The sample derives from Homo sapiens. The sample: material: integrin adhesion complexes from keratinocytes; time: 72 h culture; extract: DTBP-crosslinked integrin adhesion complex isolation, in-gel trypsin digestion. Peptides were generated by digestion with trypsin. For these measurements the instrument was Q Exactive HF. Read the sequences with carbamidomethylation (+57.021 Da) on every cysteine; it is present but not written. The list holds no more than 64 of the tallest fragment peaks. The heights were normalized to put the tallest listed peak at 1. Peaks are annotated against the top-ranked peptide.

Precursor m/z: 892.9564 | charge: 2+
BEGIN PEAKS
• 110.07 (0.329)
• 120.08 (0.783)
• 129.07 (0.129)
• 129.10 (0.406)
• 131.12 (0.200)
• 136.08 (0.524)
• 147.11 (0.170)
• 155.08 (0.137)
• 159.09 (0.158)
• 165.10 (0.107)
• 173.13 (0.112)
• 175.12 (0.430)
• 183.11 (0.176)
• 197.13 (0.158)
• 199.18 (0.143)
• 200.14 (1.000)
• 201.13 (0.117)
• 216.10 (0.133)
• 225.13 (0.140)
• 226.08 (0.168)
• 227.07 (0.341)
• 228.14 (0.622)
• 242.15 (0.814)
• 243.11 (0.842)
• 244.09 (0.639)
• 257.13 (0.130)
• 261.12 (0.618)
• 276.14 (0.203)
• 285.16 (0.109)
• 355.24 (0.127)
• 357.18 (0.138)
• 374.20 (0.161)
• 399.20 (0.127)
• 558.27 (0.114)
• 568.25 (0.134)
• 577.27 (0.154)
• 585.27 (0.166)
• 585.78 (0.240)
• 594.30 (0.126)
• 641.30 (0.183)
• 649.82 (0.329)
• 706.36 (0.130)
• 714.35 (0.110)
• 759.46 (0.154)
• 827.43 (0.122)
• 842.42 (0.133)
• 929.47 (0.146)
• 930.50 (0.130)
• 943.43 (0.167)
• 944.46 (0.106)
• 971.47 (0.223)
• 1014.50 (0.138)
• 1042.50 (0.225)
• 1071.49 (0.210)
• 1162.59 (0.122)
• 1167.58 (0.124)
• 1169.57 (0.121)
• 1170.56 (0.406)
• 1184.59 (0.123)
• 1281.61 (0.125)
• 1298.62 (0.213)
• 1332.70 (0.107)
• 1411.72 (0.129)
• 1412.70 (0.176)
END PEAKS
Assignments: y2 +QN = 261.12, y3 +L = 374.20, b2 +NL = 228.14, b3 +G = 285.16, b4 +N = 399.20, b7 +WKE = 842.42, b8 +E = 971.47, b9 +A = 1042.50, b10 +Q = 1170.56, b10^2 = 585.78, b11 +Q = 1298.62, b11^2 = 649.82, b12 +L = 1411.72, b12^2 = 706.36, y2-H2O = 243.11, y2-NH3 = 244.09, y3-NH3 = 357.18, y14-NH3^2 = 827.43, b5-NH3 = 568.25, b10-NH3^2 = 577.27, b11-NH3 = 1281.61, b11-NH3^2 = 641.30, a2 = 200.14, int(QL) = 242.15, int(QQ) = 257.13, int(QLL) = 355.24, imm. W = 159.09
Assignment: NLGNWKEEAQQLLQN, 99%
PTMs: none
Molecular formula: C77H121N23O26
Error: +7.2 ppm
Cleavages seen: 10 of 14
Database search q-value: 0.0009
Protein: Laminin subunit gamma-2 (LAMC2, Q13753)
Protein's organism: Homo sapiens
Cleavage: one end was not made by the enzyme